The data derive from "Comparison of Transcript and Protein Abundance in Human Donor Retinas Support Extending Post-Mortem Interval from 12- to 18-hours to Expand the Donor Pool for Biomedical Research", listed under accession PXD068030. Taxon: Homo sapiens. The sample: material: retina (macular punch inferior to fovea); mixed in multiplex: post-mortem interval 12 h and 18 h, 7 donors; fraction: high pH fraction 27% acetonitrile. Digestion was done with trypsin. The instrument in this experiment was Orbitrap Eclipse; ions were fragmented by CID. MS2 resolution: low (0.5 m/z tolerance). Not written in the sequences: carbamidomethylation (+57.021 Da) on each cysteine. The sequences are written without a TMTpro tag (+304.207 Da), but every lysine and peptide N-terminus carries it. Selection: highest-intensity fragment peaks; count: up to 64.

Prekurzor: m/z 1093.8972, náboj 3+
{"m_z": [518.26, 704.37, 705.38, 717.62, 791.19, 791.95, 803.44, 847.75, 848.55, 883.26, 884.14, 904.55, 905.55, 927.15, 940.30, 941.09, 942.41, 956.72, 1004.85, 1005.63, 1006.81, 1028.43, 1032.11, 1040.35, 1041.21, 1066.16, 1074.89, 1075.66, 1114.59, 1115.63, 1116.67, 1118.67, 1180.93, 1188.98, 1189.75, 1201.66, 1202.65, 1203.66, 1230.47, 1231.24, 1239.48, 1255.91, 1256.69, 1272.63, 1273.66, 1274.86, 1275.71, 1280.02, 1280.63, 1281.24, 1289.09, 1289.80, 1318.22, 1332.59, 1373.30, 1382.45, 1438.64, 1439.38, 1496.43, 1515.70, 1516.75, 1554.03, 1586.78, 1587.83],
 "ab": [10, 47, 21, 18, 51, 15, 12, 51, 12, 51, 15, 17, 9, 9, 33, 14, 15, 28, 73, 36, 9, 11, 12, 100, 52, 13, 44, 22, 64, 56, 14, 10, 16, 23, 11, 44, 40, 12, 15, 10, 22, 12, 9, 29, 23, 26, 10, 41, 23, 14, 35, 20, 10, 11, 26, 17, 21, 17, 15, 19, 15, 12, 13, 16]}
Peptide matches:
1) LHLQSTDYGNFLANEASPLTVSVIDDR | 99%
Theoretical neutral mass: 3278.6744 Da
Matched intensity: 54%
Cleavages seen: 12 of 26
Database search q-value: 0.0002
Taxon: Homo sapiens
Observed mass: 3278.670 Da
Order not fixed by the main ion series: L1-N10, P18-L19, S22-V23, I24-R27
Assignments: 518.26: y4, 704.37: y6 +SV, 803.44: y7 +V, 904.55: y8 +T, 1114.59: y10 +PL, 1201.66: y11 +S, 1272.63: y12 +A, 1515.70: y14 +NE, 1586.78: y15 +A, 717.62: b10^2+, 791.19: b11^2+ +F, 847.75: b12^2+ +L, 883.26: b13^2+ +A, 940.30: b14^2+ +N, 1004.85: b15^2+ +E, 1040.35: b16^2+ +A, 1289.09: b21^2+, 705.38: y6 iso1, 905.55: y8 iso1, 1115.63: y10 iso1, 1202.65: y11 iso1, 1273.66: y12 iso1, 1516.75: y14 iso1, 1587.83: y15 iso1